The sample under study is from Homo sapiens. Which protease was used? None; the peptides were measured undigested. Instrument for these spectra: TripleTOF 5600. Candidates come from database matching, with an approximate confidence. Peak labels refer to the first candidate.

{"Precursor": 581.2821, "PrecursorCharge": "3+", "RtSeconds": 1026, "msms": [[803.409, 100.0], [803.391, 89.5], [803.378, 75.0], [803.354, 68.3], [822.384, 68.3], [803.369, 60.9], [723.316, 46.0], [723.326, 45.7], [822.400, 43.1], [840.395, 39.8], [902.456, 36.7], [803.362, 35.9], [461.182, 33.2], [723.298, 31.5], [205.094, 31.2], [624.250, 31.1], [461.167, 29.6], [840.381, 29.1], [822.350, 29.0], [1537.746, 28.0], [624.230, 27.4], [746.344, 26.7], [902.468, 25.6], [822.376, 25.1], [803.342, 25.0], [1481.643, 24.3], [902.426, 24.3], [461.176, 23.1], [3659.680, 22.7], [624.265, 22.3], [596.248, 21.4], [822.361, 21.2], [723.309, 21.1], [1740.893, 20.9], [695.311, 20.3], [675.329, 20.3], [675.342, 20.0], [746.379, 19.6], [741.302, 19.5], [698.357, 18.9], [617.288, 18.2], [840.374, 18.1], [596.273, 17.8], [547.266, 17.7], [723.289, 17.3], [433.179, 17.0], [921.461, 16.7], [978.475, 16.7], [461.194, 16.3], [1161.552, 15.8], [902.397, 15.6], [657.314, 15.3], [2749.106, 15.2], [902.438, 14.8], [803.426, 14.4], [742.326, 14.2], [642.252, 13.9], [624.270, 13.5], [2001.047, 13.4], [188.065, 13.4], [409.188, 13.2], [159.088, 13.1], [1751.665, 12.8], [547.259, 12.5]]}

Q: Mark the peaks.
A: y1 205.094, b4-H2O 461.176, y4 547.259, b5-H2O 624.250, b5 642.252, y5-H2O 657.314, y5 675.329, b6-H2O 723.309, b6 741.302, y6 746.344, y7 803.378, b7-H2O 822.376, b7 840.395, y8 902.456, b8-H2O 921.461, b9-H2O 978.475, b14 1537.746

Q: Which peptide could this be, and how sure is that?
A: EPDHYVVVGAQRDAW 99%

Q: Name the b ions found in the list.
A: b5, b6, b7 and b14.